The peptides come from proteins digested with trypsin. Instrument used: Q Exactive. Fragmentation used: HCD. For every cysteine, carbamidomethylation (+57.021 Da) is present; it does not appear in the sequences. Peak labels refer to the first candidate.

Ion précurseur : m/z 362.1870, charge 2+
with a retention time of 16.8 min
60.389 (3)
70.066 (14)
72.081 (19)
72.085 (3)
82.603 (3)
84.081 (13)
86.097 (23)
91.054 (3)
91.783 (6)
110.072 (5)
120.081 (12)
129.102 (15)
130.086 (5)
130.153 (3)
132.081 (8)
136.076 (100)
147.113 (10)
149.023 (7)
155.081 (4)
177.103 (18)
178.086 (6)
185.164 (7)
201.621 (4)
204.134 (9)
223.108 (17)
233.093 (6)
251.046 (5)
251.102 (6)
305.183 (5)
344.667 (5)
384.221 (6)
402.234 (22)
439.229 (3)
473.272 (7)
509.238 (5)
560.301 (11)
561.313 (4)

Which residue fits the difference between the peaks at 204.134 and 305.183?
The observed gap, 101.049, agrees with the residue mass of threonine (T), 101.048.

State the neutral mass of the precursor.
Multiplying (m/z − 1.00728) by 2 gives a neutral mass of 722.359 Da.

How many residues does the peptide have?
It has 7 residues.

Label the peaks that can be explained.
y1 +K 147.113 | y2 +G 204.134 | y3 +T 305.183 | y4 +P 402.234 | y4++ 201.621 | y5 +A 473.272 | y6 +S 560.301 | b2 +YS 251.102 | y1-H2O 129.102 | y1-NH3 130.086 | y4-H2O 384.221 | b2-H2O 233.093 | a2 223.108 | P immonium 70.066 | K-NH3 immonium 84.081 | Y immonium 136.076

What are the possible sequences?
YSAPTGK, probability 0.99

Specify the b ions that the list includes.
b2.

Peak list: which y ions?
y1, y2, y3, y4, y5 and y6.